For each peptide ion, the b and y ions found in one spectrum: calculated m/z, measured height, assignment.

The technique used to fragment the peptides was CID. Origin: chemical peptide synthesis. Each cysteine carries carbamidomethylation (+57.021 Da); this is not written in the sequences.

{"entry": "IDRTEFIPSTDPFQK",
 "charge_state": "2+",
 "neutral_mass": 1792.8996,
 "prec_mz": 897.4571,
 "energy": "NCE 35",
 "peakList": [[1275.622, 100, "b11"], [519.293, 59, "y4"], [875.462, 44, "b7"], [919.452, 31, "y8"], [783.402, 16, "y13 2+"], [762.378, 7, "b6"], [615.310, 4, "b5"], [1179.604, 4, "y10"], [1032.536, 3, "y9"], [1160.595, 3, "b10"], [1519.743, 3, "b13"], [1647.801, 3, "b14"], [735.367, 2, "y6"], [822.399, 2, "y7"], [972.515, 2, "b8"], [1059.547, 2, "b9"], [422.240, 1, "y3"], [634.320, 1, "y5"], [840.915, 1, "y14 2+"], [1409.695, 1, "y12"]]}

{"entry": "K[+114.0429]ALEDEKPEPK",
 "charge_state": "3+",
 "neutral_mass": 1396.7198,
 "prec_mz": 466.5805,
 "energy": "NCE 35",
 "peakList": [[578.298, 100, "y10 2+"], [244.166, 53, "y2"], [364.203, 44, "y6 2+"], [671.336, 37, "b5"], [542.780, 21, "y9 2+"], [470.261, 17, "y4"], [421.716, 6, "y7 2+"], [800.378, 6, "b6"], [314.182, 5, "b2"], [427.266, 5, "b3"], [556.309, 5, "b4"], [486.238, 4, "y8 2+"], [299.682, 3, "y5 2+"], [598.356, 3, "y5"], [147.113, 2, "y1"], [513.267, 2, "b8 2+"], [626.314, 2, "b10 2+"], [842.425, 2, "y7"], [928.473, 2, "b7"]]}

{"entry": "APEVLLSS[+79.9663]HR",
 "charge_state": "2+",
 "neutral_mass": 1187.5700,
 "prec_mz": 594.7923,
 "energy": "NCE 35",
 "peakList": [[510.292, 100, "b5"], [623.376, 86, "b6"], [679.292, 68, "y5"], [792.376, 66, "y6"], [566.208, 60, "y4"], [559.274, 56, "y9 2+"], [397.208, 47, "b4"], [312.178, 35, "y2"], [479.176, 30, "y3"], [298.140, 29, "b3"], [891.445, 23, "y7"], [710.408, 13, "b7"], [446.226, 8, "y7 2+"], [1020.487, 6, "y8"], [175.119, 5, "y1"], [1014.466, 4, "b9"], [169.097, 2, "b2"], [507.736, 2, "b9 2+"], [340.150, 1, "y5 2+"], [877.407, 1, "b8"]]}

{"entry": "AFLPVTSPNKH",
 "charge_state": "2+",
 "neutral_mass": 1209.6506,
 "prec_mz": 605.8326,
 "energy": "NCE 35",
 "peakList": [[440.238, 100, "y8 2+"], [879.468, 71, "y8"], [496.780, 34, "y9 2+"], [219.113, 18, "b2"], [683.347, 15, "y6"], [582.299, 13, "y5"], [332.197, 11, "b3"], [1055.588, 11, "b10"], [495.267, 8, "y4"], [782.416, 8, "y7"], [528.318, 7, "b5"], [570.314, 3, "y10 2+"], [716.398, 3, "b7"], [992.552, 3, "y9"], [284.172, 2, "y2"], [391.711, 2, "y7 2+"], [429.250, 2, "b4"], [629.366, 2, "b6"]]}

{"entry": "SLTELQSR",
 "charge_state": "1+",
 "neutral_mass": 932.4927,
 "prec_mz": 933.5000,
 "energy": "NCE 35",
 "peakList": [[503.294, 100, "y4"], [544.298, 15, "b5"], [733.384, 12, "y6"], [672.356, 10, "b6"], [759.388, 10, "b7"], [390.210, 7, "y3"], [846.468, 7, "y7"], [431.214, 5, "b4"], [302.171, 2, "b3"], [632.336, 2, "y5"]]}

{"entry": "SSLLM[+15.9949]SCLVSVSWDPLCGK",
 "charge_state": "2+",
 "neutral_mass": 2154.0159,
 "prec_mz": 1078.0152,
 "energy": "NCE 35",
 "peakList": [[962.440, 100, "y8"], [1148.541, 83, "y10"], [574.302, 48, "y5"], [1007.490, 25, "b9"], [1247.609, 19, "y11"], [689.329, 17, "y6"], [1061.508, 17, "y9"], [875.408, 16, "y7"], [1193.590, 13, "b11"], [1581.729, 12, "b14"], [990.983, 11, "y17 2+"], [1607.756, 9, "y14"], [1360.693, 7, "y12"], [908.422, 5, "b8"], [934.441, 5, "y16 2+"], [1520.724, 5, "y13"], [364.165, 4, "y3"], [1034.499, 4, "y18 2+"], [1280.622, 4, "b12"], [877.899, 3, "y15 2+"], [1094.522, 3, "b10"], [1754.791, 3, "y15"], [548.275, 2, "b5"], [795.338, 2, "b7"], [804.381, 2, "y14 2+"], [1466.702, 2, "b13"], [1791.866, 2, "b16"], [1951.896, 2, "b17"], [401.239, 1, "b4"], [477.249, 1, "y4"], [531.258, 1, "y9 2+"], [635.307, 1, "b6"], [760.865, 1, "y13 2+"]]}

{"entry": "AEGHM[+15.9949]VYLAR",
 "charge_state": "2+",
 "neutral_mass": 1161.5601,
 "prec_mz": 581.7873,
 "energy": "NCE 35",
 "peakList": [[481.747, 100, "y8 2+"], [768.407, 36, "y6"], [621.372, 26, "y5"], [453.237, 25, "y7 2+"], [522.303, 24, "y4"], [542.203, 22, "b5"], [395.167, 12, "b4"], [546.269, 10, "y9 2+"], [641.271, 10, "b6"], [359.240, 9, "y3"], [962.488, 9, "y8"], [988.456, 7, "b9"], [804.334, 6, "b7"], [246.156, 5, "y2"], [917.419, 5, "b8"], [175.119, 2, "y1"], [201.087, 2, "b2"], [905.466, 2, "y7"]]}

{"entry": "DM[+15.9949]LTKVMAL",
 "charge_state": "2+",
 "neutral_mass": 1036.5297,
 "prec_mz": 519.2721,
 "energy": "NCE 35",
 "peakList": [[775.475, 100, "y7"], [453.725, 83, "b8 2+"], [906.442, 81, "b8"], [835.405, 76, "b7"], [662.391, 66, "y6"], [263.070, 49, "b2"], [203.139, 47, "y2"], [376.154, 32, "b3"], [477.201, 29, "b4"], [704.365, 27, "b6"], [561.343, 26, "y5"], [461.759, 14, "y8 2+"], [334.180, 13, "y3"], [433.248, 13, "y4"], [605.296, 10, "b5"], [418.206, 9, "b7 2+"], [388.241, 7, "y7 2+"]]}

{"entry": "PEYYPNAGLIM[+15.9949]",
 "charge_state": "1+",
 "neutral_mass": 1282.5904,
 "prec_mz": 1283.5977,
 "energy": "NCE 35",
 "peakList": [[1118.552, 100, "b10"], [731.376, 81, "y7"], [1005.468, 34, "b9"], [835.362, 25, "b7"], [894.439, 22, "y8"], [892.384, 11, "b8"], [764.325, 10, "b6"], [1057.502, 10, "y9"], [553.229, 6, "b4"], [390.166, 2, "b3"], [520.280, 2, "y5"], [650.282, 2, "b5"], [634.323, 1, "y6"]]}

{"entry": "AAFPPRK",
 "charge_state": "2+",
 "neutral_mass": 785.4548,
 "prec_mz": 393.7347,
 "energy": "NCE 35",
 "peakList": [[497.319, 100, "y4"], [322.698, 98, "y5 2+"], [249.163, 15, "y4 2+"], [644.388, 13, "y5"], [290.150, 12, "b3"], [358.216, 11, "y6 2+"], [400.267, 10, "y3"], [387.203, 5, "b4"], [143.081, 4, "b2"], [640.357, 1, "b6"]]}

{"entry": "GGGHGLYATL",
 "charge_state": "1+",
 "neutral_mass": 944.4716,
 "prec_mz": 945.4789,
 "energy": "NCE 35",
 "peakList": [[713.337, 100, "b8"], [814.384, 85, "b9"], [642.299, 57, "b7"], [479.236, 25, "b6"], [774.414, 9, "y7"], [831.436, 9, "y8"], [366.152, 3, "b5"], [309.131, 2, "b4"], [637.356, 2, "y6"], [888.457, 2, "y9"]]}

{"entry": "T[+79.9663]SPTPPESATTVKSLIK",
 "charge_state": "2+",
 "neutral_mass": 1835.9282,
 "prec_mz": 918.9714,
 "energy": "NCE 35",
 "peakList": [[685.898, 100, "y13 2+"], [828.464, 83, "y16 2+"], [784.948, 73, "y15 2+"], [845.919, 34, "b16 2+"], [1471.837, 27, "y14"], [1370.789, 24, "y13"], [588.408, 14, "y5"], [736.422, 14, "y14 2+"], [889.572, 11, "y8"], [960.609, 9, "y9"], [373.281, 8, "y3"], [460.313, 8, "y4"], [1047.641, 8, "y10"], [788.524, 7, "y7"], [687.476, 6, "y6"], [588.845, 4, "y11 2+"], [732.835, 4, "b14 2+"], [790.302, 4, "b7"], [877.334, 4, "b8"], [467.154, 3, "b4"], [637.372, 3, "y12 2+"], [1176.683, 3, "y11"], [1273.736, 3, "y12"], [1690.830, 3, "b16"], [564.207, 2, "b5"], [689.319, 2, "b13 2+"], [1377.630, 2, "b13"], [1568.889, 2, "y15"], [366.106, 1, "b3"], [661.259, 1, "b6"], [789.377, 1, "b15 2+"], [1249.535, 1, "b12"], [1577.746, 1, "b15"]]}

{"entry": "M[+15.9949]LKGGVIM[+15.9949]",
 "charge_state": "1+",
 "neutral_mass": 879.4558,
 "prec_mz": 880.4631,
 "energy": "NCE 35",
 "peakList": [[715.417, 100, "b7"], [602.333, 41, "b6"], [620.344, 31, "y6"], [733.428, 22, "y7"], [389.222, 8, "b3"], [492.249, 8, "y5"], [503.265, 4, "b5"], [279.137, 2, "y2"], [446.243, 2, "b4"]]}